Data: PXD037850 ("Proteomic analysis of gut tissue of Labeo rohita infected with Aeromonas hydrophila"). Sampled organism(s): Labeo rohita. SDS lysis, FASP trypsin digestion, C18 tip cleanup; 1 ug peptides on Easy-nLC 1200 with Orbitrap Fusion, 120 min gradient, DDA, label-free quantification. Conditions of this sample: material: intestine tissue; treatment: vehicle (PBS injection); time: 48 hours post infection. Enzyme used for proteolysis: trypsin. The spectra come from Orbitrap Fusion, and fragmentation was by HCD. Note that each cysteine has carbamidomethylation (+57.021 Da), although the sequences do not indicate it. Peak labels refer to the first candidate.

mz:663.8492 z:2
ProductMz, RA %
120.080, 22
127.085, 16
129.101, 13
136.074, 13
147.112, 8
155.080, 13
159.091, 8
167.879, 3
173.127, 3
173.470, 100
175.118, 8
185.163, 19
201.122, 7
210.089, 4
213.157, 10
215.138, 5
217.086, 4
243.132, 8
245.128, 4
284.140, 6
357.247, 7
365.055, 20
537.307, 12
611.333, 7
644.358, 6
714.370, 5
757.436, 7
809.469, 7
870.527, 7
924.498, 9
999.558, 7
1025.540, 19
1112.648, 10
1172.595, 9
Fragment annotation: 120.080: immonium F, 127.085: a2, 129.101: y1-H2O, 136.074: immonium Y, 147.112: y1, 155.080: b2, 284.140: b3-H2O, 611.333: y5, 809.469: y7, 924.498: y8, 1025.540: y9, 1172.595: y10
Proposed sequence: GPFTDVVTSYLK
Assignment confidence: 0.99
Chemical formula: C62H95N13O19
Monoisotopic mass: 1325.6867 Da
Precursor mass error: -2.2 ppm
Bonds covered: 6 of 11
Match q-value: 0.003
Observed mass: 1325.684 Da
Order not shown by the fragments: G1-P2, T8-L11